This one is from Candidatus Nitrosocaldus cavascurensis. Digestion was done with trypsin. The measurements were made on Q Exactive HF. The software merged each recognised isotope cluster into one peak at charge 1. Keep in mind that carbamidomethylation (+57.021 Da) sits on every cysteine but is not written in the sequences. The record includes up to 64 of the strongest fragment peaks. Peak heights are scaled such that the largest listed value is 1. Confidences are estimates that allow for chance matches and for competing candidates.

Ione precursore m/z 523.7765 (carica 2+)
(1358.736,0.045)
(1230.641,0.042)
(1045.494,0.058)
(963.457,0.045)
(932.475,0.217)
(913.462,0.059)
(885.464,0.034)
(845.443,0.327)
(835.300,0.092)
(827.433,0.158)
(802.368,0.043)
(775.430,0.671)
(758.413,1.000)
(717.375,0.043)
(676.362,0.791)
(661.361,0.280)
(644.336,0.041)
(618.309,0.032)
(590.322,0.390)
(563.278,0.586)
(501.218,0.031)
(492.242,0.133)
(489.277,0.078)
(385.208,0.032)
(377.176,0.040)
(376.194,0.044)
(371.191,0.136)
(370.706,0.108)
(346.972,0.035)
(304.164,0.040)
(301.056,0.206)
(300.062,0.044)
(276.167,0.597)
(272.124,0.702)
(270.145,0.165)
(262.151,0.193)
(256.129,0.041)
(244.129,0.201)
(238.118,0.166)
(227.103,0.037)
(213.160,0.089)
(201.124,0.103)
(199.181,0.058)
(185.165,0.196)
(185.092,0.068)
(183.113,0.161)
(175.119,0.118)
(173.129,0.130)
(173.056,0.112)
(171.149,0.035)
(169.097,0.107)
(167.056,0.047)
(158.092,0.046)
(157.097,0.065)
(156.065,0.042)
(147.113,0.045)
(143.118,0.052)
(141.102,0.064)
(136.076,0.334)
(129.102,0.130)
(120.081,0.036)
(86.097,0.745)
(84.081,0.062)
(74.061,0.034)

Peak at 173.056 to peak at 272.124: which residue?
Observed 99.068, residue mass 99.068, matched to valine (V).

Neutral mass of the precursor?
1045.538 Da, from (m/z − 1.00728) × 2.

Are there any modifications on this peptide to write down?
No modification to report.

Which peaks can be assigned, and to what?
y1 at 175.119; y2 at 276.167; y4 at 492.242; y5 at 563.278; y6 at 676.362; y7 at 775.430; b2 at 173.056; b3 at 272.124; b4 at 371.191; y1-NH3 at 158.092; a3 at 244.129; internal-GV-CO at 129.102; internal-GV at 157.097; internal-VL-CO at 185.165; internal-VL at 213.160; immonium T at 74.061; immonium L/I at 86.097

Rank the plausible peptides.
DGVVLATDTR
How sure: 99%